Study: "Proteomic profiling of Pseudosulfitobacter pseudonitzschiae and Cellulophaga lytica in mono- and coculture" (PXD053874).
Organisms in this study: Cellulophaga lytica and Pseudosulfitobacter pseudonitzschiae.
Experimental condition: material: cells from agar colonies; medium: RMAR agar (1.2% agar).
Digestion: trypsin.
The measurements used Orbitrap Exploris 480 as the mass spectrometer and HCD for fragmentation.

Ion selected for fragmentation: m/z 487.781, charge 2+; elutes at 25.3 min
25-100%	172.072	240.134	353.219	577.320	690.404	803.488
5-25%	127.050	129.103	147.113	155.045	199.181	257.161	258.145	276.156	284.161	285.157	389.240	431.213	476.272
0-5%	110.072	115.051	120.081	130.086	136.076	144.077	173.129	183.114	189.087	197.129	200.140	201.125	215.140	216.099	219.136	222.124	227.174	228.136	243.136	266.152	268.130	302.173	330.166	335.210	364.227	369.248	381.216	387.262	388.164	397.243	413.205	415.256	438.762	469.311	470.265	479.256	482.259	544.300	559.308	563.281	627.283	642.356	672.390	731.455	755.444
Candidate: GNIITSIEK
Confidence in the match: confident
Formula: C42H75N11O15
Backbone bonds with an ion: 7 of 8
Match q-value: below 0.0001
Measured neutral mass: 973.547 Da
Peak identities: 129.103 is y1-H2O | 130.086 is y1-NH3 | 144.077 is a2 | 147.113 is y1 | 155.045 is b2-NH3 | 172.072 is b2 | 173.129 is int. SI-CO | 183.114 is int. SI-H2O | 189.087 is int. TS | 197.129 is int. IT-H2O | 199.181 is int. II-CO | 200.140 is int. NI-CO | 201.125 is int. SI | 215.140 is int. IT | 227.174 is int. II | 228.136 is int. NI | 243.136 is int. IE | 257.161 is a3 | 258.145 is y2-H2O | 268.130 is b3-NH3 | 276.156 is y2 | 284.161 is int. ITS-H2O | 285.157 is b3 | 302.173 is int. ITS | 330.166 is int. SIE | 381.216 is b4-NH3 | 389.240 is y3 | 415.256 is int. IITS | 431.213 is int. TSIE | 476.272 is y4 | 482.259 is b5-NH3 | 559.308 is y5-H2O | 577.320 is y5 | 672.390 is y6-H2O | 690.404 is y6 | 803.488 is y7